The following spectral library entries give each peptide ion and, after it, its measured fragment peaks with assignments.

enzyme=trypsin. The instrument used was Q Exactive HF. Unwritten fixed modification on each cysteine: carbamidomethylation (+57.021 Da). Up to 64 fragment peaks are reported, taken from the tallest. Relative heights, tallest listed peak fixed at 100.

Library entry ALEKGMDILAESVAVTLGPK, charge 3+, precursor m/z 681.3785
165.9673 10
185.1276 17 <b2>
201.0864 16 <internal AE>
244.1653 15 <y2>
270.1074 16
301.1859 58 <y3>
352.2446 18
414.2715 19 <y4>
515.3162 43 <y5>
614.3848 68 <y6>
685.4216 98 <y7>
745.3548 28 <b7>
784.4929 28 <y8>
858.4351 100 <b8>
871.5255 53 <y9>
1000.5698 20 <y10>
Certainty: 99%

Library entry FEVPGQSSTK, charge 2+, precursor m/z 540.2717
155.0806 1 <internal PG>
159.0775 2
159.0908 3
175.1197 2
186.0895 8
186.1243 2
201.1243 3
204.1344 2
214.2744 2
228.1340 2
233.0913 9
246.1802 3
249.1225 71 <a2>
250.1178 35
255.1441 2
277.1176 100 <b2>
283.1399 10 <internal PGQ>
301.1288 2
335.1913 2 <y3>
352.6822 17 <y7++>
370.1711 4 <internal PGQS>
375.2218 2
376.1833 2 <b3>
422.2256 11 <y4>
444.1725 3
504.2625 3
522.2255 3
575.3011 7
576.2630 4
607.3024 12 <y6>
657.3275 3
658.8059 3
686.3452 9 <y7-H2O>
689.3439 15
704.3550 82 <y7>
785.4071 3 <y8-H2O>
802.4247 12
803.4224 24 <y8>
932.4562 3 <y9>
975.4859 3
Certainty: 99%

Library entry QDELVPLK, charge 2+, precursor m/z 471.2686
173.1275 9
174.0841 4
183.1488 8 <internal PL-CO>
195.0868 4
209.0550 5
211.1434 7 <internal PL>
227.0654 10 <b2-NH3>
244.0923 22 <b2>
258.1436 6
260.1957 11 <y2>
357.2487 100 <y3>
373.1325 8 <b3>
456.3140 6 <y4>
569.4041 8 <y5>
610.3687 8
638.3591 11
Certainty: 99%

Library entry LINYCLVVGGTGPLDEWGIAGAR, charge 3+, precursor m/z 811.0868
155.0813 10 <internal GP>
157.0974 3 <internal VG>
159.0919 23 <immonium W>
169.1332 31
171.1501 4
175.1192 23 <y1>
197.1281 7
198.0875 16
199.1801 38 <a2>
226.1550 7
227.1756 19 <b2>
245.0771 7 <internal DE>
250.1187 7 <internal NY-CO>
255.1090 9
260.1418 5
278.1146 6 <internal NY>
288.1360 9
297.1554 6
303.1769 37 <y3>
312.1553 19
341.2168 30 <b3>
347.1350 16
357.1856 14 <y4-NH3>
374.2136 58 <y4>
387.2044 18
452.1597 7
460.2205 24
476.2875 8 <a4>
487.3003 9 <y5>
504.2825 6 <b4>
544.3187 100 <y6>
565.2381 7
566.2509 5
585.8002 23
650.3310 7
664.3142 9 <b5>
678.3266 10
730.3975 81 <y7>
777.3936 9 <b6>
791.4144 8
792.4142 8
859.4431 53 <y8>
890.4732 16
891.4969 6
974.4660 99 <y9>
1073.5444 21
1170.5831 64
1227.6136 34
1328.6526 8
1442.7256 16
Certainty: 99%

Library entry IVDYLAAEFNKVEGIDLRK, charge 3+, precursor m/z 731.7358
169.0970 5
175.1191 3
185.1643 100 <a2>
213.1590 40 <b2>
215.1017 5 <internal VD>
217.1362 13
234.1233 6
245.1309 7
249.1588 7 <internal YL-CO>
251.1019 26 <internal DY-CO>
268.1658 6
272.1233 5 <internal AAE>
277.1535 4 <internal YL>
279.0962 30 <internal DY>
288.2013 22
303.2125 5 <y2>
328.1855 42 <b3>
378.1656 18 <internal VDY>
385.2086 4 <internal LAAE>
392.1793 32 <internal DYL>
416.2969 84 <y3>
463.2584 7
491.2491 13 <b4>
531.3230 14 <y4>
659.8793 6 <y11++>
701.4282 32 <y6>
702.4440 10
724.3988 5 <y12++>
724.8991 5 <y12++ M+1>
759.9152 14 <y13++>
786.9275 5 <y14-NH3++>
795.4309 31 <y14++>
830.4658 34 <y7>
851.9775 19 <y15++>
927.4720 5
929.5390 30 <y8>
933.4964 7 <y16++>
934.5070 12
991.0170 30 <y17++>
991.5218 47 <y17++ M+1>
1040.5518 16 <y18++>
1057.6356 15 <y9>
1103.5492 6
1171.6790 12 <y10>
1172.6703 13
1318.7335 17 <y11>
1319.7395 20 <y11 M+1>
1447.7955 13 <y12>
1519.8131 7
1565.7623 14
1589.8691 14 <y14>
1590.8431 6
Certainty: 99%